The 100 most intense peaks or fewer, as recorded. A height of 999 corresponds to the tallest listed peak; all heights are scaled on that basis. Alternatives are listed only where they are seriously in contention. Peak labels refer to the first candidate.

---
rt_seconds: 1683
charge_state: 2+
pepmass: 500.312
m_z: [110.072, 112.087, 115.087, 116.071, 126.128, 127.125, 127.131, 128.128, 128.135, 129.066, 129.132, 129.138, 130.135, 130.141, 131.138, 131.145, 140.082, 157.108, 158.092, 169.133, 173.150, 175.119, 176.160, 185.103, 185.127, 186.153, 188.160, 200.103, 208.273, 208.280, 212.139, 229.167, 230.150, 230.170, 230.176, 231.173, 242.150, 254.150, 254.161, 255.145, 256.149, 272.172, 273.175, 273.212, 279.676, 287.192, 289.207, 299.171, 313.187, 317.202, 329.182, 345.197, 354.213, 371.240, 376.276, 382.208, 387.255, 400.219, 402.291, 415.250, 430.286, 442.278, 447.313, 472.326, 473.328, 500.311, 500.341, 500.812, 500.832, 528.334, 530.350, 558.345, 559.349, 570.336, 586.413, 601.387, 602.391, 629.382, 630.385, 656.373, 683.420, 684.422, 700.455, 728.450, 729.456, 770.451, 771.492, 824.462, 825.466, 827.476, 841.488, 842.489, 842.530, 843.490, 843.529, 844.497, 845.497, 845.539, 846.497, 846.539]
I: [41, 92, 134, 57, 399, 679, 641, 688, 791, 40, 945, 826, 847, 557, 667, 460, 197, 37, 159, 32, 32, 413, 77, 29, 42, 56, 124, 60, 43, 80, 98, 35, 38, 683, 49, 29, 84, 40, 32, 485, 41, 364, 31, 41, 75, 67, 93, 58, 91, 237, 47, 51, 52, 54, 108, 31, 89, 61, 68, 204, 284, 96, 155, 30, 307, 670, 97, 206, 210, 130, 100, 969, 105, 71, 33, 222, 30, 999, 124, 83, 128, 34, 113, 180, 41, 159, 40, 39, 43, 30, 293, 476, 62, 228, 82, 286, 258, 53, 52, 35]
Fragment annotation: 175.12 (y1); 272.17 (y2); 371.24 (y3); 442.28 (y4); 570.34 (y5); 683.42 (y6); 317.20 (b1); 430.29 (b2); 558.35 (b3); 629.38 (b4); 728.45 (b5); 157.11 (y1-H2O); 158.09 (y1-NH3); 254.16 (y2-H2O); 255.15 (y2-NH3); 354.21 (y3-NH3); 289.21 (a1); 402.29 (a2); 530.35 (a3); 601.39 (a4); 700.46 (a5); 500.31 (p(2+)); 200.10 (int QA); 242.15 (int LQ); 299.17 (int QAV); 313.19 (int LQA); 112.09 (R-NH3 immonium); 230.17 (intact tag); 126.13 (reporter ion); 127.13 (reporter ion); 127.13 (reporter ion); 128.13 (reporter ion); 128.14 (reporter ion); 129.13 (reporter ion); 129.14 (reporter ion); 130.14 (reporter ion); 130.14 (reporter ion); 131.14 (reporter ion); 131.15 (reporter ion); 231.17 (intact tag+i); 256.15 (y2-NH3+i); 273.18 (y2+i); 500.81 (p(2+)+i); 559.35 (b3+i); 602.39 (a4+i); 630.39 (b4+i); 684.42 (y6+i); 729.46 (b5+i)
Matches: {"(tmt)-SLQAVPR": "confident, 99%"}
Mods: a TMT 6/10/11-plex tag on the N-terminus | Protein's organism: Homo sapiens | Measured neutral mass: 998.609 Da | Residues whose order the peaks leave open: none

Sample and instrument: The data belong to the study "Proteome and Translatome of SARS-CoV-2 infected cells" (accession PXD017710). Organism(s): Homo sapiens. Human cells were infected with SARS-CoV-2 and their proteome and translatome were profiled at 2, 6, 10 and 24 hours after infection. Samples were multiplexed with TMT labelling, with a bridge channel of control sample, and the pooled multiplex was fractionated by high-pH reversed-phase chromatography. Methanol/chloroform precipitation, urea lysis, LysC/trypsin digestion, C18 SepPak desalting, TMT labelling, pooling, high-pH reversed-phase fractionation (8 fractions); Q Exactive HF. Conditions of this sample: run type: fraction series; material: cells; fraction: 5. Digestion enzyme: trypsin. Acquired on Q Exactive HF with HCD.